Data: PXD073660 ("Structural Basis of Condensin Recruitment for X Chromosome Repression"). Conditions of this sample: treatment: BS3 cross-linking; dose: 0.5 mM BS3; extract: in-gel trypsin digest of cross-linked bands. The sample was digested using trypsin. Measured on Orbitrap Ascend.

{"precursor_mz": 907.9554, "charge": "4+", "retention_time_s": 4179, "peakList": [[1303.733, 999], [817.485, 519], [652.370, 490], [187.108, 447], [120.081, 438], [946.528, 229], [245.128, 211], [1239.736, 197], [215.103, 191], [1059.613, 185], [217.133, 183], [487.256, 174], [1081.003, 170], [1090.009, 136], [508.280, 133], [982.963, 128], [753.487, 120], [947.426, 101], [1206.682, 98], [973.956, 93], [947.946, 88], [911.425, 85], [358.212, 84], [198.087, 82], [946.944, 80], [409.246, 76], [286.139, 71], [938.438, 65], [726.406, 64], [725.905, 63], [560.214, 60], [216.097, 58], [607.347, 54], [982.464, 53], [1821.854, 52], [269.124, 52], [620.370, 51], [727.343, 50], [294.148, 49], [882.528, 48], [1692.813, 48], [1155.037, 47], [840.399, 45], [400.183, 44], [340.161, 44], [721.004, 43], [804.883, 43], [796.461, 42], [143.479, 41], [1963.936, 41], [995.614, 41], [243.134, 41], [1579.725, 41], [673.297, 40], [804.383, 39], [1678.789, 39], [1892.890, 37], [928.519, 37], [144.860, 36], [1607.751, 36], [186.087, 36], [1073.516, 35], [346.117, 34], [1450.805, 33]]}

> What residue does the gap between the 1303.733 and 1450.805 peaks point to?
A difference of 147.072 is observed; it matches phenylalanine (F), residue mass 147.068.

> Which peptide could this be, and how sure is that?
DVANC[+57.0215]LFTALSHSYLEAANTFPFIEPLVTLM[+15.9949]K, secure

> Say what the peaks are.
y11: 1303.733
y7: 817.485
y11(2+): 652.370
a2: 187.108
immonium F: 120.081
y8: 946.528
int. FP: 245.128
y11-64: 1239.736
b2: 215.103
y9: 1059.613
int. FP-28: 217.133
int. PFIE: 487.256
b20-18(2+): 1081.003
b20(2+): 1090.009
y4: 508.280
y7-64: 753.487
y10: 1206.682
b18-17(2+): 973.956
b16(2+): 911.425
int. PFI: 358.212
int. NT-18: 198.087
b17(2+): 946.944
y7(2+): 409.246
b3: 286.139
b17-17(2+): 938.438
y12(2+) isotope: 726.406
y12(2+): 725.905
b5: 560.214
int. NT: 216.097
y5: 607.347
b18(2+): 982.464
b16: 1821.854
y11-64(2+): 620.370
y2: 294.148
y8-64: 882.528
b15: 1692.813
b21-17(2+): 1155.037
b4: 400.183
b18: 1963.936
y9-64: 995.614
int. LE: 243.134
b14: 1579.725
b6: 673.297
b17: 1892.890
y8-18: 928.519
int. AN: 186.087
int. ANC[+57.0215]: 346.117
y12: 1450.805

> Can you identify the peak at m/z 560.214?
m/z 560.214 is b5: the first 5 residues (DVANC), charge 1+.

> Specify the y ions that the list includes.
y2, y4, y5, y7, y8, y9, y10, y11 and y12.

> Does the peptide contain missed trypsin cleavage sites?
Count: 0.

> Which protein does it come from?
Condensin complex subunit 1 (dpy-28, Q9U2M1), residues 289 to 320.